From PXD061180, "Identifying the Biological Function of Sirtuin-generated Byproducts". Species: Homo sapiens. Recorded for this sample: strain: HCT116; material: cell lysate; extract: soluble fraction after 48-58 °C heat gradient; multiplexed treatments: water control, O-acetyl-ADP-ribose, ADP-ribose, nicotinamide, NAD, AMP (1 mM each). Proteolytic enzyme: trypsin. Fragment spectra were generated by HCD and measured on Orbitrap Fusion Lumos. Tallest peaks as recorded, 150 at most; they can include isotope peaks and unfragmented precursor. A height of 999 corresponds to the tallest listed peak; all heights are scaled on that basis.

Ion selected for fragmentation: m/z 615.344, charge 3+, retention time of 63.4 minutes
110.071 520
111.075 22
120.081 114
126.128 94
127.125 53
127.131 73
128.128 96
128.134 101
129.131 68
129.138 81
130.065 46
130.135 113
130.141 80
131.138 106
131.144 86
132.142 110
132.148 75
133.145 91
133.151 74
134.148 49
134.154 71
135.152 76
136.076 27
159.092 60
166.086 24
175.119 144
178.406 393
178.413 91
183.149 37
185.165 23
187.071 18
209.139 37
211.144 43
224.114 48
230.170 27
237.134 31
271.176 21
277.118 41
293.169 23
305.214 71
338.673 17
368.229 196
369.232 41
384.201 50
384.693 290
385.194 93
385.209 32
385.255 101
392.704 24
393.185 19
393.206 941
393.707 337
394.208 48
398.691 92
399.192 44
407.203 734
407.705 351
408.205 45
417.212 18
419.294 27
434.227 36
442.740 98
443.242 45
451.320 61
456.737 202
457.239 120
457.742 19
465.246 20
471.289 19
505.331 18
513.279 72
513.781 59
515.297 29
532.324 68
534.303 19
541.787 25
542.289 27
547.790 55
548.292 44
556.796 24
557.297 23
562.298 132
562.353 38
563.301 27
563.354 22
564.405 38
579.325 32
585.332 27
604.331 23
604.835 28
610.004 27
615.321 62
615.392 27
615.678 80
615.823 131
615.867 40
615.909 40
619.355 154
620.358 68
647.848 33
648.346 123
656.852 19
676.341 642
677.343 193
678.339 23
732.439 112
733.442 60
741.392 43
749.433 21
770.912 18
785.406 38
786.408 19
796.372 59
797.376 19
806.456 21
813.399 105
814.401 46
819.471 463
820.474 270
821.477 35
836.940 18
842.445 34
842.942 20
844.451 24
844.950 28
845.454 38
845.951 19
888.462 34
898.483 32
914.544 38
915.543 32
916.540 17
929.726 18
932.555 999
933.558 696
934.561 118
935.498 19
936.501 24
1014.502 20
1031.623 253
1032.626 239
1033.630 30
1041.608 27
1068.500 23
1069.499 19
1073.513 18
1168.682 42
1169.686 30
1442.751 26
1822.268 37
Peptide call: (tmtpro)-PC(cam)NHVLSLSFPIR (99%)
Formula: C77[13C]7H135N21[15N]2O21S
Theoretical neutral mass: 1843.0099 Da
Explained intensity: 70%
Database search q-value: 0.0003
Neutral mass: 1843.010 Da
Fragment annotation:
110.071,Imm-H
111.075,Imm-H iso1
120.081,Imm-F
126.128,reporter ion
127.125,reporter ion
127.131,reporter ion
128.128,reporter ion
128.134,reporter ion
129.131,reporter ion
129.138,reporter ion
130.135,reporter ion
130.141,reporter ion
131.138,reporter ion
131.144,reporter ion
132.142,reporter ion
132.148,reporter ion
133.145,reporter ion
133.151,reporter ion
134.148,reporter ion
134.154,reporter ion
135.152,reporter ion
175.119,y1
183.149,int PI-CO
209.139,int HV-CO
211.144,int PI
237.134,int HV
271.176,y2-NH3
305.214,intact tag
368.229,y3-NH3
369.232,y3-NH3 iso1
385.255,y3
398.691,b4-NH3^2
399.192,b4-NH3^2 iso1
407.203,b4^2
407.705,b4^2 iso1
408.205,b4^2 iso2
456.737,b5^2
457.239,b5^2 iso1
457.742,b5^2 iso2
513.279,b6^2
513.781,b6^2 iso1
515.297,y4-NH3
532.324,y4
534.303,a2
547.790,b7-H2O^2
548.292,b7-H2O^2 iso1
556.796,b7^2
557.297,b7^2 iso1
562.298,b2
563.301,b2 iso1
604.331,b8-H2O^2
604.835,b8-H2O^2 iso1
619.355,y5
620.358,y5 iso1
647.848,b9-H2O^2
648.346,a3
656.852,b9^2
676.341,b3
677.343,b3 iso1
732.439,y6
733.442,y6 iso1
785.406,a4
786.408,a4 iso1
796.372,b4-NH3
797.376,b4-NH3 iso1
813.399,b4
814.401,b4 iso1
819.471,y7
820.474,y7 iso1
821.477,y7 iso2
914.544,y8-H2O
915.543,y8-H2O iso1
916.540,y8-H2O iso2
932.555,y8
933.558,y8 iso1
934.561,y8 iso2
1031.623,y9
1032.626,y9 iso1
1033.630,y9 iso2
1168.682,y10
1169.686,y10 iso1
1442.751,y12